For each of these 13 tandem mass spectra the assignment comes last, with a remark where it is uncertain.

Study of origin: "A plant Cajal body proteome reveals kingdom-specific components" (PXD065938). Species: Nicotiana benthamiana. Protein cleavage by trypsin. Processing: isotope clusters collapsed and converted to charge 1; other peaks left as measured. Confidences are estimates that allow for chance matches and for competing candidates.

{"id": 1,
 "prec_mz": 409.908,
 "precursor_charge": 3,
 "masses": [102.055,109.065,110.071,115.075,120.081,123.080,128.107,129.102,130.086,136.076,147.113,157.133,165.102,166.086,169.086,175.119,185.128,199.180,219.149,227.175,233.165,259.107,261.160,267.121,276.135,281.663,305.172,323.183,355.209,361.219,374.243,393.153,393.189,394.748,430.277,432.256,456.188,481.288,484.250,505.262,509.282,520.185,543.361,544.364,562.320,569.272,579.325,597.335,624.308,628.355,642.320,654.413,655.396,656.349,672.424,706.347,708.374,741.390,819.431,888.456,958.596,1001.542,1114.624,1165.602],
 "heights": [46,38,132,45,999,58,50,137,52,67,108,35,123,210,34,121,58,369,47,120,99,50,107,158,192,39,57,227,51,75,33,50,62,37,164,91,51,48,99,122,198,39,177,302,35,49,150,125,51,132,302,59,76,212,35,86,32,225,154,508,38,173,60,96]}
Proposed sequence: ILIFVHTQEK - high
Share of listed intensity explained: 46% | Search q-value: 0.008 | Measured neutral mass: 1226.702 Da | Residues whose order the peaks leave open: T7-E9
Explained peaks: y(1) 147.113, y(4) 505.262, y(5) 642.320, y(6) 741.390, y(7) 888.456, y(8) 1001.542, y(9) 1114.624, b(2) 227.175, y(1)-H2O 129.102, y(1)-NH3 130.086, y(5)-H2O 624.308, a(2) 199.180, IF-CO internal 233.165, IF internal 261.160, LIF internal 374.243, Imm-E 102.055, Imm-H 110.071, Imm-F 120.081

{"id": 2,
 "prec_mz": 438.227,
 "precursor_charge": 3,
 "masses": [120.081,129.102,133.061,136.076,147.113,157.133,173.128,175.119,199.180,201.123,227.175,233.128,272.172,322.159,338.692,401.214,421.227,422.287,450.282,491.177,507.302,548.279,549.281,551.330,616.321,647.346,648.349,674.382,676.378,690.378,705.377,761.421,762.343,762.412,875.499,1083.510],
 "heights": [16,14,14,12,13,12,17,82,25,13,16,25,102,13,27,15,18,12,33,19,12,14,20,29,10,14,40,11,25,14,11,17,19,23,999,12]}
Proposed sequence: RPPVTPYDDPR - low
Measured neutral mass: 1311.659 Da
Explained peaks: y(1) 175.119, y(2) 272.172, y(6) 762.343, b(4) 450.282, b(5) 551.330, a(4) 422.287, Imm-Y 136.076

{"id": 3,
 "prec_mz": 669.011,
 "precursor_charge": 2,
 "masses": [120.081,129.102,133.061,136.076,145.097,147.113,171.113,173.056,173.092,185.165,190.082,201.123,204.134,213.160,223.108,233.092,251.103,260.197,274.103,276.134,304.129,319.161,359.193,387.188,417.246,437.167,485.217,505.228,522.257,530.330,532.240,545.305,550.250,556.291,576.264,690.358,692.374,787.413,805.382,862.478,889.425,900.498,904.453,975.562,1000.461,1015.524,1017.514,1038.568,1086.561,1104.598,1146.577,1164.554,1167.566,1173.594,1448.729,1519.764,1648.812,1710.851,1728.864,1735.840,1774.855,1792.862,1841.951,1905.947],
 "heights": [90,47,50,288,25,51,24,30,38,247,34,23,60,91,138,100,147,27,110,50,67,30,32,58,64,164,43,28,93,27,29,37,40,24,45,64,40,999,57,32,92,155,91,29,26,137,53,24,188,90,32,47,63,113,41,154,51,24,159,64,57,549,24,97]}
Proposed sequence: unknown
Measured neutral mass: 1336.007 Da

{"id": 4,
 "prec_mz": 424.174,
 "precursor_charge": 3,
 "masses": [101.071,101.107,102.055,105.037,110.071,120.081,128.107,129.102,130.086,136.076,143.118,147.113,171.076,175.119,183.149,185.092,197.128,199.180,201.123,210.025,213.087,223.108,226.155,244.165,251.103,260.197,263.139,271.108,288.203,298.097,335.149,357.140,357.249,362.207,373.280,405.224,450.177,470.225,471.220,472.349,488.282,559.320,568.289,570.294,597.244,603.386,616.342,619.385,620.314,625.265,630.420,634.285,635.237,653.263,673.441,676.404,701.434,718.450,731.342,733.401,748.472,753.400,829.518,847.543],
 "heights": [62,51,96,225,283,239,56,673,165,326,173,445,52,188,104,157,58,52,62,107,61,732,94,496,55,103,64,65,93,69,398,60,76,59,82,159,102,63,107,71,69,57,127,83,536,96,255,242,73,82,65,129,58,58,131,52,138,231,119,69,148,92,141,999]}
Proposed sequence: no confident match
Measured neutral mass: 1269.500 Da

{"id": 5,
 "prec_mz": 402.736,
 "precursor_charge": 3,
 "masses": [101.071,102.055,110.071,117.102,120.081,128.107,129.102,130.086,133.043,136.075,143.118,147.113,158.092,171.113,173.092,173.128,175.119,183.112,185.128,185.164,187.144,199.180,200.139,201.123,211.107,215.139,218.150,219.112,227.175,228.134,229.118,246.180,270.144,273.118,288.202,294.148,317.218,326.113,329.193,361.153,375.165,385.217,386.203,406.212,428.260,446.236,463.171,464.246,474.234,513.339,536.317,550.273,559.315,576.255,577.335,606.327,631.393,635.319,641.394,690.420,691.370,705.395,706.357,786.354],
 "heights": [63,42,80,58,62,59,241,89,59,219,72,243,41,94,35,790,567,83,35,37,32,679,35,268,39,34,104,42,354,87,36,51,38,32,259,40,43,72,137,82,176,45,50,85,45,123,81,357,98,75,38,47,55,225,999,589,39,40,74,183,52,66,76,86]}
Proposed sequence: unknown
Measured neutral mass: 1205.186 Da

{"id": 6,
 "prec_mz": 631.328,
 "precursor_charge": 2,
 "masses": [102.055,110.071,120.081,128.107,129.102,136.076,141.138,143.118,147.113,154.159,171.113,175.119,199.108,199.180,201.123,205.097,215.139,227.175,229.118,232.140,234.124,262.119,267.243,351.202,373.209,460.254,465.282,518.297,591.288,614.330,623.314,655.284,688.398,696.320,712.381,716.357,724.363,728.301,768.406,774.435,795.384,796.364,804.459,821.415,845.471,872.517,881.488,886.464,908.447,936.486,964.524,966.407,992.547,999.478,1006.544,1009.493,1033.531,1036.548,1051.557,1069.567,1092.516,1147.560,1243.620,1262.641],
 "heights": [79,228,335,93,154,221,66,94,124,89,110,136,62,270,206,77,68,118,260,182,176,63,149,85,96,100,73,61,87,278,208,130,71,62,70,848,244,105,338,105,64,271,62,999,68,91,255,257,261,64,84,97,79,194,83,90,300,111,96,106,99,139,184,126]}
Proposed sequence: VEFGLPDLESR - low
Measured neutral mass: 1260.641 Da
Explained peaks: y(1) 175.119, y(6) 716.357, y(8) 886.464, y(9) 1033.531, b(2) 229.118, a(2) 201.123, Imm-E 102.055, Imm-F 120.081

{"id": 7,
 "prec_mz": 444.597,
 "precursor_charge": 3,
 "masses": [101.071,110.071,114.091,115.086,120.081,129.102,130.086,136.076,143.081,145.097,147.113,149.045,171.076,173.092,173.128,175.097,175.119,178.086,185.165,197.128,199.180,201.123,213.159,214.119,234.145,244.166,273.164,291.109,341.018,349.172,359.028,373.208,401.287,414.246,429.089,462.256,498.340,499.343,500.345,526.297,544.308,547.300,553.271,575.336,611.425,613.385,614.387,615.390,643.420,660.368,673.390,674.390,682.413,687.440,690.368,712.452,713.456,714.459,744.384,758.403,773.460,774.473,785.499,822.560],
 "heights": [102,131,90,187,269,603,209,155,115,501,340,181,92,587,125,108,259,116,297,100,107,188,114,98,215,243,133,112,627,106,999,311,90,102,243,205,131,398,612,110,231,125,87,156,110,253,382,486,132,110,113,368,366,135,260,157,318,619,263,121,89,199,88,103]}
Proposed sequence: unidentified
Measured neutral mass: 1330.769 Da

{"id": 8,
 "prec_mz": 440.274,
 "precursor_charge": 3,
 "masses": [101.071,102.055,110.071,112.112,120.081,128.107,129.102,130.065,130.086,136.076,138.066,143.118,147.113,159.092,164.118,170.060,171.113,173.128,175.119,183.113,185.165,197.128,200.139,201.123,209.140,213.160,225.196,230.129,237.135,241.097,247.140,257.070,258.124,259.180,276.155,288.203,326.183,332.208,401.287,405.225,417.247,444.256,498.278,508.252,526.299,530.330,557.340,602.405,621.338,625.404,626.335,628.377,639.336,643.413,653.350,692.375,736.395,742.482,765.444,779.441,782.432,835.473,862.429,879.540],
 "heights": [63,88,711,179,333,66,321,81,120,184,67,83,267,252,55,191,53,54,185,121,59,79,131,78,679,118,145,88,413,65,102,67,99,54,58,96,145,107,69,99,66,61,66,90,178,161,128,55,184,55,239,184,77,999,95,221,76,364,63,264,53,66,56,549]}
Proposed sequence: no confident match
Measured neutral mass: 1317.800 Da

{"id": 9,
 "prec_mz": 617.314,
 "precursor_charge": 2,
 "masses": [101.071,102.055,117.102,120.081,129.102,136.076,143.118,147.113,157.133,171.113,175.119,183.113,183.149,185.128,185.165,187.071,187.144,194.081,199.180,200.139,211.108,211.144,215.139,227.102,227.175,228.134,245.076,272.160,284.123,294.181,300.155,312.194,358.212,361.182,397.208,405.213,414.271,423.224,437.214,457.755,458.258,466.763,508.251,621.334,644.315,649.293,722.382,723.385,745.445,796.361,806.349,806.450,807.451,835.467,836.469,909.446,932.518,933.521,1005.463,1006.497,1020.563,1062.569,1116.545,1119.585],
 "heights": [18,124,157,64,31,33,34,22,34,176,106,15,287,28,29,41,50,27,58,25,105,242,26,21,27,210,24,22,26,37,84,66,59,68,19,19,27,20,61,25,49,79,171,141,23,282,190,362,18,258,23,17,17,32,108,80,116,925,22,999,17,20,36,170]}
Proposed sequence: VQPLFPDFDR - fairly high
Share of listed intensity explained: 34% | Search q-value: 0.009 | Measured neutral mass: 1232.613 Da | Residues whose order the peaks leave open: V1-Q2, P6-D7, F8-D9
Explained peaks: y(1) 175.119, y(3) 437.214, y(5) 649.293, y(6) 796.361, y(7) 909.446, y(8) 1006.497, b(2) 228.134, y(9)-H2O 1116.545, b(2)-NH3 211.108, a(2) 200.139, PLF internal 358.212, Imm-Q 101.071, Imm-F 120.081

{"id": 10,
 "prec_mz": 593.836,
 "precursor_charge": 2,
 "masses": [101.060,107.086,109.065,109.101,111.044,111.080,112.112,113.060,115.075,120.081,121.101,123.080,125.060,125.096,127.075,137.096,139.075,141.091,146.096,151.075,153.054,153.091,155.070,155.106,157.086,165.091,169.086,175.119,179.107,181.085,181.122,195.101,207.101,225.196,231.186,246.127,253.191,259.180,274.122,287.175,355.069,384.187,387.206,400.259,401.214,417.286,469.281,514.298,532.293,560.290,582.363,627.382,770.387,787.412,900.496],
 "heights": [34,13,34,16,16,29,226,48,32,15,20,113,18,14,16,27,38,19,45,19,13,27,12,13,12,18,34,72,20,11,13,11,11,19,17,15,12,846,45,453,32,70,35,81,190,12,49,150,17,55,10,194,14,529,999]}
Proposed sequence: not identified
Measured neutral mass: 1185.657 Da

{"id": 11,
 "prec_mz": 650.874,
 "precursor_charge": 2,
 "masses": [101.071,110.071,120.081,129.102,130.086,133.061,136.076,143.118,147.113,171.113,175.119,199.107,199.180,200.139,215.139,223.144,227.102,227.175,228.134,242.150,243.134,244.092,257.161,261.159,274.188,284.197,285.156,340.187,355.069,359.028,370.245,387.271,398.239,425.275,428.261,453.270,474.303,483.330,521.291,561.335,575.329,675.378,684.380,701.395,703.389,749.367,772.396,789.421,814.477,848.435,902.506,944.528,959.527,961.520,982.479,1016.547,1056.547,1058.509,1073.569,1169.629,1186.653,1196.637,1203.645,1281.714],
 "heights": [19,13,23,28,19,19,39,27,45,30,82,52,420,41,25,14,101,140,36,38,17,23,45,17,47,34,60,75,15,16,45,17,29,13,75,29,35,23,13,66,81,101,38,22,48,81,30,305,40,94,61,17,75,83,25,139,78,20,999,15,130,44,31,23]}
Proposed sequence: no confident match
Measured neutral mass: 1299.733 Da

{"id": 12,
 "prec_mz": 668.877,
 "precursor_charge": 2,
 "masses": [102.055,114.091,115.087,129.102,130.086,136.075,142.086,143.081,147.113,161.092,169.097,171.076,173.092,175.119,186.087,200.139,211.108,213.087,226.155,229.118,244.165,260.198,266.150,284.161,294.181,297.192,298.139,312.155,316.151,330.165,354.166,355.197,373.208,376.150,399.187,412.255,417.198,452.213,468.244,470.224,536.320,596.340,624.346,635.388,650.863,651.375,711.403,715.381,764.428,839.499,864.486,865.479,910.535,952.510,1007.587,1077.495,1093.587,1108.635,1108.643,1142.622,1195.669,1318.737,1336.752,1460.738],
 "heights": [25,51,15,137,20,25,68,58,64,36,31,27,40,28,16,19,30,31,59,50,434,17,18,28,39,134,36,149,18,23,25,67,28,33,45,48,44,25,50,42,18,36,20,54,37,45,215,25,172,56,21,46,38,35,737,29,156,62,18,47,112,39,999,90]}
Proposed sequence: no peptide assigned
Measured neutral mass: 1335.739 Da

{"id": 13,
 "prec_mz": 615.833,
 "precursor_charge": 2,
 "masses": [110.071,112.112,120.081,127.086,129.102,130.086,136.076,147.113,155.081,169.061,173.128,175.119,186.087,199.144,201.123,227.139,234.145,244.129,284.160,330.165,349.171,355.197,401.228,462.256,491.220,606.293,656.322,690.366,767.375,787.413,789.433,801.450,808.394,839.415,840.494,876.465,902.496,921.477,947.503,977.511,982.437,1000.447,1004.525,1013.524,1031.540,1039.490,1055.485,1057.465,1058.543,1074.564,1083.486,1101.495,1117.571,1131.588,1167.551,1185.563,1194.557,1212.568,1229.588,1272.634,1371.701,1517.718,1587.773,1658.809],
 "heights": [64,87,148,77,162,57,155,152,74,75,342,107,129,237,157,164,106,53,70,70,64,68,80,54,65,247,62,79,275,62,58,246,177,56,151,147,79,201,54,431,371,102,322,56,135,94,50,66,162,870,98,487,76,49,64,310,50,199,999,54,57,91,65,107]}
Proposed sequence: VGPPLPC[Carbamidomethyl]SYIK - fairly high
Share of listed intensity explained: 23% | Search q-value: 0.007 | Measured neutral mass: 1229.651 Da | Residues whose order the peaks leave open: P4-L5, P6-S8, Y9-I10
Explained peaks: y(1) 147.113, y(6) 767.375, y(8) 977.511, y(9) 1074.564, y(10) 1131.588, b(8) 808.394, y(1)-NH3 130.086, a(2) 129.102, Imm-Y 136.076